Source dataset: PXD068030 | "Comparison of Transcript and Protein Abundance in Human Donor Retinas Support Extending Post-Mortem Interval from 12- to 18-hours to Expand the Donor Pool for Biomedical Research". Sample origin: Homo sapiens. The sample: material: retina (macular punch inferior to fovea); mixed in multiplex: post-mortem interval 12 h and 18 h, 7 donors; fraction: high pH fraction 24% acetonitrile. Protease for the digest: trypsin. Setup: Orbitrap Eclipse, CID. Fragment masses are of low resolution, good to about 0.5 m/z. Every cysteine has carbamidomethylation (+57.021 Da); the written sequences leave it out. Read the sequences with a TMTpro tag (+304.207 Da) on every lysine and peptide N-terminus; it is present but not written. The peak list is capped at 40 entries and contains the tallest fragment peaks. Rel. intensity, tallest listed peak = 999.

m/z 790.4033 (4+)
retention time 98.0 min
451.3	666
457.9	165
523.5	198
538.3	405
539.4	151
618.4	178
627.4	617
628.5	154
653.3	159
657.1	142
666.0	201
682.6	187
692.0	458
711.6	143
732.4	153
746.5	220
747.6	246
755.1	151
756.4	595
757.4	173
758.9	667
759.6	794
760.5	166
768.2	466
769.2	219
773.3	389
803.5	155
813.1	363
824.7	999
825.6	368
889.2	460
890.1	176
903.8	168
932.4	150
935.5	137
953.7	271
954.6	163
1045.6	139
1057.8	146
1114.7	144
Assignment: TGGVLSLIDCTLIEEPDASDDDSK
Conf.: good, 90%
Modifications: only the fixed ones; Molecular formula: C121[13C]14H222N28[15N]4O51S; Calculated mass: 3157.5834 Da; Mass error: +0.2 ppm; Intensity explained: 58%; Bonds covered: 10 of 23; Protein: Ras-specific guanine nucleotide-releasing factor 2 (RASGRF2, O14827); Organism: Homo sapiens; Measured neutral mass: 3157.584 Da; Order taken from the database: T1-L5, S6-L7, D9-L12, P16-D21
Matched peaks: 451.3 -> y1, 538.3 -> y2, 653.3 -> y3, 627.4 -> y9++, 692.0 -> y10++, 756.4 -> y11++, 813.1 -> y12++, 1057.8 -> y16++, 732.4 -> b5, 932.4 -> b7, 1045.6 -> b8, 824.7 -> b13++, 889.2 -> b14++, 953.7 -> b15++, 758.9 -> b12-H2O++, 768.2 -> b12++ or y4, 539.4 -> y2 isotope